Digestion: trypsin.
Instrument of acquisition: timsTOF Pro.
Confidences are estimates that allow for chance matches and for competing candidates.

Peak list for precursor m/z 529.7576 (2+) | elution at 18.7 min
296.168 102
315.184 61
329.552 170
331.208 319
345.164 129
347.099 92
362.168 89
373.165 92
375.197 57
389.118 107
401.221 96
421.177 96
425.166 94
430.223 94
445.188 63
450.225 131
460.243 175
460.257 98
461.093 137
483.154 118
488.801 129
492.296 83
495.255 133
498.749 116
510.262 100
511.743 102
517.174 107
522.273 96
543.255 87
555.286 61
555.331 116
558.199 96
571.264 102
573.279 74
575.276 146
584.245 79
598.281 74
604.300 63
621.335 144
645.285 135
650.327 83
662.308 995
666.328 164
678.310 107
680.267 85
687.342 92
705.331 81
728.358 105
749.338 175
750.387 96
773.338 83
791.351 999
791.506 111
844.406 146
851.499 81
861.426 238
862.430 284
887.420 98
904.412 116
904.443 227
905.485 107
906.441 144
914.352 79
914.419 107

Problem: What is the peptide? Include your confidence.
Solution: GPLESDEGVR (0.99)

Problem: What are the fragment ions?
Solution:
| m/z | ion |
|---|---|
| 331.21 | y3 |
| 575.28 | y5 |
| 645.29 | y6-NH3 |
| 662.31 | y6 |
| 773.34 | y7-H2O |
| 791.35 | y7 |
| 904.44 | y8 |

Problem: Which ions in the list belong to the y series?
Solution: y3, y5, y6, y7 and y8.

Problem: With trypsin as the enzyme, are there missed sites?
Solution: No missed cleavages.

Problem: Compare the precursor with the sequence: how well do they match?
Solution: Using the theoretical m/z of 529.7593, one obtains an error of -3.2 ppm.